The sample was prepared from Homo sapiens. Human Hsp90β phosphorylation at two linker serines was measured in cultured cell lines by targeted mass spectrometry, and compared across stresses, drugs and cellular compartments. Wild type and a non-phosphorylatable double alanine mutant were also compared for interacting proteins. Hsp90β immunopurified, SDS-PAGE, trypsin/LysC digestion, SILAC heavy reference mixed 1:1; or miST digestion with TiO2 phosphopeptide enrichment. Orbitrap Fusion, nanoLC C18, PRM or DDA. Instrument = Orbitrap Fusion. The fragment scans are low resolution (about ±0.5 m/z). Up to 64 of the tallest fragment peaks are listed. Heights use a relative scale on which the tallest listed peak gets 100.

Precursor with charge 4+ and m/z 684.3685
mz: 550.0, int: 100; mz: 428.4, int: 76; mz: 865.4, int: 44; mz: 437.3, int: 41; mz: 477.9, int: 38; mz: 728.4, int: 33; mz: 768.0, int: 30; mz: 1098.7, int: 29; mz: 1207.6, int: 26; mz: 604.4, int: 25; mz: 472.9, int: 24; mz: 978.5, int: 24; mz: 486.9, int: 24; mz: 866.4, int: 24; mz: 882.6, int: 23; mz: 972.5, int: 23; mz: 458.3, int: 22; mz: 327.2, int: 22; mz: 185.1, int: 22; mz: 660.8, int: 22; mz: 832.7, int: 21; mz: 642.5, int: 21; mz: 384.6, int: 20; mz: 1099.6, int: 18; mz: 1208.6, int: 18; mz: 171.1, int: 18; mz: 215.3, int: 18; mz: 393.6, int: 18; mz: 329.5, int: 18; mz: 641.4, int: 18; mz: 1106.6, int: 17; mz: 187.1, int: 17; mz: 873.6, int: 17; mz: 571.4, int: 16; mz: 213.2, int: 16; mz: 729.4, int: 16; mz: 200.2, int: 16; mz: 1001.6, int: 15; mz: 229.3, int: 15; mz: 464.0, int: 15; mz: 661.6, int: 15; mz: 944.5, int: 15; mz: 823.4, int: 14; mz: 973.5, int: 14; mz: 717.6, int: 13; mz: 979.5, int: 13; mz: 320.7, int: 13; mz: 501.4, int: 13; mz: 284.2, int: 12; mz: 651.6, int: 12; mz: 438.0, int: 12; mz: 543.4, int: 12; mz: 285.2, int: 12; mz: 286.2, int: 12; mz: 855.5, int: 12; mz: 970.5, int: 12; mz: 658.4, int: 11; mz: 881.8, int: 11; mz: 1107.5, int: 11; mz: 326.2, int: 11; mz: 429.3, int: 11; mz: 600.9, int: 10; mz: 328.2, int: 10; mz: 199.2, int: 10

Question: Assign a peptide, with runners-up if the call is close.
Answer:
* GR[Label:13C(6)15N(4)]PHLSQSVVETLLTQLHSAQDAAR[Label:13C(6)15N(4)]: 0.99

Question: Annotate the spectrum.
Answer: 185.1 y1, 327.2 y3, 437.3 b8 2+, 458.3 b4, 486.9 b9 2+, 543.4 a5, 571.4 b5, 600.9 b11 2+, 604.4 y11 2+, 641.4 y6, 642.5 b12-H2O 2+, 651.6 b12 2+, 658.4 b6, 660.8 y12 2+, 717.6 y13 2+, 728.4 y7, 729.4 y7 13C, 768.0 y14 2+, 832.7 y15 2+, 855.5 b8-H2O, 865.4 y8, 866.4 y8 13C, 944.5 a9, 972.5 b9, 973.5 b9 13C, 978.5 y9, 979.5 y9 13C, 1106.6 y10, 1107.5 y10 13C, 1207.6 y11, 1208.6 y11 13C